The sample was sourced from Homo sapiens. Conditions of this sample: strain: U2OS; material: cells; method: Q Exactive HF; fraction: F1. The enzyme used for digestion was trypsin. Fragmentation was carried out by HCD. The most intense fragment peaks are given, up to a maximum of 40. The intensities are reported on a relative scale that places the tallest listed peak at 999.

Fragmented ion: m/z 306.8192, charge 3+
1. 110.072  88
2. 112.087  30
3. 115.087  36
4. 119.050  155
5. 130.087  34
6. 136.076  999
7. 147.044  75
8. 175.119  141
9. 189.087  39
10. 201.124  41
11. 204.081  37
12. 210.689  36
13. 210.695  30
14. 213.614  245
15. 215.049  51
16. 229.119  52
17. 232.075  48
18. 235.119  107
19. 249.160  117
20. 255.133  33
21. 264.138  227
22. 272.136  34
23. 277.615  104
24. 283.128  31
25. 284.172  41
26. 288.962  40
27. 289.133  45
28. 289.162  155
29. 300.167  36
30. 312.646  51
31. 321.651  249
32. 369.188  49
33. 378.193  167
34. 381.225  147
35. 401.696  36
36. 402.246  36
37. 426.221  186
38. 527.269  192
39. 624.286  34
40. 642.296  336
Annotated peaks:
175.119 → y1
289.162 → y2
426.221 → y3
213.614 → y3²⁺
527.269 → y4
264.138 → y4²⁺
642.296 → y5
321.651 → y5²⁺
378.193 → y6²⁺
272.136 → y2-NH3
255.133 → y4-H2O²⁺
624.286 → y5-H2O
312.646 → y5-H2O²⁺
369.188 → y6-H2O²⁺
249.160 → a2
201.124 → int(ID-CO)
229.119 → int(ID)
110.072 → imm H
112.087 → imm R-NH3
136.076 → imm Y
Top hit: YIDTHNR
P(correct): 99%
Elemental formula: C39H59N13O13
Monoisotopic mass: 917.4355 Da
From protein: Serine/threonine-protein kinase PLK2 (PLK2, Q9NYY3)
Protein positions: 381-387
Species: Homo sapiens
Measured neutral mass: 917.436 Da
Residues whose order the peaks leave open: none